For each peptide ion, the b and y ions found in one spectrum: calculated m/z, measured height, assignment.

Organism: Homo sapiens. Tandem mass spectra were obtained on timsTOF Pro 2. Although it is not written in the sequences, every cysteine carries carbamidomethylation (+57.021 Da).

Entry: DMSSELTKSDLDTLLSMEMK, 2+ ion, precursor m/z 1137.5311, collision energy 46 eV
407.196 ... 16 = y_3 / 538.236 ... 36 = y_4 / 625.268 ... 81 = y_5 / 738.352 ... 34 = y_6 / 952.484 ... 42 = y_8 /
1207.551 ... 100 = b_11 / 1423.626 ... 16 = b_13 / 1510.749 ... 17 = y_13 / 1536.710 ... 16 = b_14

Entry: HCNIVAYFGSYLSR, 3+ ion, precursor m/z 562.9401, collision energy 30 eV
298.097 ... 31 = b_2 / 348.168 ... 39 = b_6++ / 375.235 ... 10 = y_3 / 412.140 ... 15 = b_3 / 525.224 ... 29 = b_4 /
532.264 ... 20 = y_9++ / 538.298 ... 14 = y_4 / 624.292 ... 15 = b_5 / 625.330 ... 33 = y_5 / 682.352 ... 100 = y_6 /
695.329 ... 39 = b_6 / 829.420 ... 8 = y_7 / 858.393 ... 20 = b_7 / 992.484 ... 32 = y_8

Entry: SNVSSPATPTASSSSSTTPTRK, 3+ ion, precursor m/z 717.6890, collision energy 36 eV
301.151 ... 91 = b_3 / 404.262 ... 40 = y_3 / 501.314 ... 51 = y_4 / 703.410 ... 19 = y_6 / 704.357 ... 100 = y_14++ /
790.400 ... 89 = y_16++ / 790.442 ... 25 = y_7 / 838.926 ... 43 = y_17++ / 877.474 ... 96 = y_8 / 925.958 ... 62 = y_19++ /
1051.538 ... 58 = y_10 / 1138.570 ... 21 = y_11 / 1209.607 ... 62 = y_12 / 1407.707 ... 40 = y_14

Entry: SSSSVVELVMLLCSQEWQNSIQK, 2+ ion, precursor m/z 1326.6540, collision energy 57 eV
475.287 ... 100 = y_4 / 676.315 ... 70 = b_7 / 888.467 ... 70 = b_9 / 1019.508 ... 17 = b_10 / 1132.592 ... 43 = b_11 /
1247.601 ... 20 = y_10 / 1407.632 ... 35 = y_11 / 1633.800 ... 72 = y_13

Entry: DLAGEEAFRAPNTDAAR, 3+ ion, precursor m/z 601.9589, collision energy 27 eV
300.155 ... 51 = b_3 / 357.177 ... 81 = b_4 / 486.254 ... 76 = y_9++ / 533.268 ... 45 = y_5 / 559.789 ... 32 = y_10++ /
595.307 ... 100 = y_11++ / 659.829 ... 49 = y_12++ / 724.350 ... 15 = y_13++ / 744.363 ... 14 = y_7 / 752.861 ... 70 = y_14++ /
788.379 ... 64 = y_15++ / 815.401 ... 86 = y_8

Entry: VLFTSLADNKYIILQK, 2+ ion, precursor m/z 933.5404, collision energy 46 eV
213.160 ... 98 = b_2 / 275.171 ... 85 = y_2 / 388.255 ... 100 = y_3 / 501.340 ... 48 = y_4 / 548.308 ... 21 = b_5 /
614.424 ... 16 = y_5 / 777.487 ... 48 = y_6 / 961.499 ... 47 = b_9 / 1089.594 ... 74 = b_10 / 1134.652 ... 82 = y_9 /
1205.689 ... 37 = y_10 / 1252.657 ... 18 = b_11 / 1318.773 ... 16 = y_11 / 1365.741 ... 16 = b_12 / 1478.825 ... 35 = b_13 /
1506.853 ... 34 = y_13

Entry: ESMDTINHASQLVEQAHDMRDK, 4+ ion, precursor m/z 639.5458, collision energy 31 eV
348.122 ... 14 = b_3 / 401.187 ... 73 = y_6++ / 549.281 ... 36 = y_4 / 565.256 ... 28 = y_9++ / 614.791 ... 14 = y_10++ /
664.301 ... 26 = b_12++ / 664.308 ... 51 = y_5 / 671.333 ... 79 = y_11++ / 677.281 ... 26 = b_6 / 735.362 ... 46 = y_12++ /
778.878 ... 100 = y_13++ / 801.367 ... 46 = y_6 / 872.404 ... 12 = y_7 / 1000.463 ... 46 = y_8 / 1069.468 ... 99 = b_19++ /
1104.527 ... 27 = y_19++ / 1129.505 ... 15 = y_9 / 1228.574 ... 12 = y_10

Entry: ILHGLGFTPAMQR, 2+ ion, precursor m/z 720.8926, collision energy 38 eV
364.234 ... 100 = b_3 / 421.256 ... 24 = b_4 / 505.255 ... 55 = y_4 / 534.340 ... 93 = b_5 / 591.361 ... 93 = b_6 /
602.308 ... 73 = y_5 / 703.356 ... 12 = y_6 / 738.430 ... 13 = b_7 / 850.424 ... 57 = y_7 / 907.445 ... 98 = y_8 /
936.530 ... 11 = b_9 / 1020.530 ... 46 = y_9 / 1077.551 ... 75 = y_10 / 1138.608 ... 52 = b_11 / 1214.610 ... 81 = y_11

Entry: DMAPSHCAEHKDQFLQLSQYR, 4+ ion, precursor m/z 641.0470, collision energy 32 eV
247.075 ... 100 = b_2 / 318.112 ... 54 = b_3 / 338.182 ... 42 = y_2 / 466.241 ... 85 = y_3 / 553.273 ... 83 = y_4 /
568.716 ... 24 = b_10++ / 632.763 ... 45 = b_11++ / 649.330 ... 9 = y_10++ / 666.357 ... 70 = y_5 / 713.378 ... 20 = y_11++ /
754.306 ... 10 = b_13++ / 794.416 ... 51 = y_6 / 827.840 ... 14 = b_14++ / 870.323 ... 31 = b_8 / 881.947 ... 49 = y_14++ /
884.383 ... 27 = b_15++ / 907.500 ... 30 = y_7 / 961.963 ... 36 = y_15++ / 1030.492 ... 10 = y_16++ / 1074.008 ... 35 = y_17++ /
1136.425 ... 9 = b_10 / 1182.627 ... 10 = y_9 / 1297.654 ... 35 = y_10 / 1425.749 ... 16 = y_11

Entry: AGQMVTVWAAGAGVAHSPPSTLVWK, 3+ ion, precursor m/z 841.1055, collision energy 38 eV
257.124 ... 51 = b_3 / 333.192 ... 94 = y_2 / 367.216 ... 100 = y_6++ / 388.165 ... 71 = b_4 / 432.261 ... 23 = y_3 /
487.233 ... 73 = b_5 / 545.345 ... 12 = y_4 / 576.314 ... 69 = y_10++ / 588.281 ... 68 = b_6 / 611.833 ... 69 = y_11++ /
661.367 ... 33 = y_12++ / 687.349 ... 76 = b_7 / 689.878 ... 58 = y_13++ / 725.396 ... 59 = y_14++ / 753.907 ... 22 = y_15++ /
789.425 ... 68 = y_16++ / 824.944 ... 42 = y_17++ / 830.477 ... 12 = y_7 / 846.420 ... 26 = b_18++ / 917.984 ... 17 = y_18++ /
927.530 ... 81 = y_8 / 944.466 ... 31 = b_9 / 967.518 ... 30 = y_19++ / 1014.562 ... 37 = y_9 / 1018.042 ... 39 = y_20++ /
1067.576 ... 64 = y_21++ / 1133.096 ... 29 = y_22++ / 1151.621 ... 27 = y_10 / 1222.658 ... 31 = y_11 / 1225.636 ... 12 = y_24++ /
1378.748 ... 26 = y_13 / 1449.785 ... 11 = y_14

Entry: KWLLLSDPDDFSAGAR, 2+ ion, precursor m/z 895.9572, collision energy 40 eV
374.215 ... 92 = y_4 / 428.266 ... 67 = b_3 / 541.350 ... 39 = b_4 / 608.315 ... 30 = y_6 / 654.434 ... 100 = b_5 /
723.342 ... 72 = y_7 / 741.466 ... 14 = b_6 / 856.493 ... 44 = b_7 / 935.422 ... 89 = y_9 / 953.545 ... 52 = b_8 /
1050.449 ... 11 = y_10 / 1137.481 ... 66 = y_11 / 1250.565 ... 49 = y_12 / 1363.649 ... 28 = y_13 / 1476.733 ... 35 = y_14

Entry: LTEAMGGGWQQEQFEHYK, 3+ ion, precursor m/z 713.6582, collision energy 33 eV
215.139 ... 21 = b_2 / 310.176 ... 66 = y_2 / 344.182 ... 10 = b_3 / 415.219 ... 61 = b_4 / 447.235 ... 64 = y_3 /
546.259 ... 55 = b_5 / 576.278 ... 32 = y_4 / 618.786 ... 10 = y_9++ / 723.346 ... 26 = y_5 / 740.336 ... 100 = y_11++ /
768.847 ... 51 = y_12++ / 797.358 ... 57 = y_13++ / 851.405 ... 25 = y_6 / 862.878 ... 65 = y_14++ / 898.396 ... 24 = y_15++ /
962.918 ... 26 = y_16++ / 980.447 ... 14 = y_7 / 1013.442 ... 49 = y_17++ / 1108.506 ... 58 = y_8 / 1236.564 ... 53 = y_9 /
1479.665 ... 43 = y_11 / 1536.687 ... 31 = y_12 / 1593.708 ... 22 = y_13

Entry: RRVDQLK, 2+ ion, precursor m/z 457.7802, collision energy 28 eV
147.113 ... 17 = y_1 / 260.197 ... 10 = y_2 / 313.210 ... 18 = b_2 / 388.255 ... 47 = y_3 / 412.278 ... 14 = b_3 /
503.282 ... 13 = y_4 / 527.305 ... 100 = b_4 / 602.351 ... 8 = y_5 / 655.363 ... 10 = b_5 / 758.452 ... 20 = y_6 /
768.448 ... 18 = b_6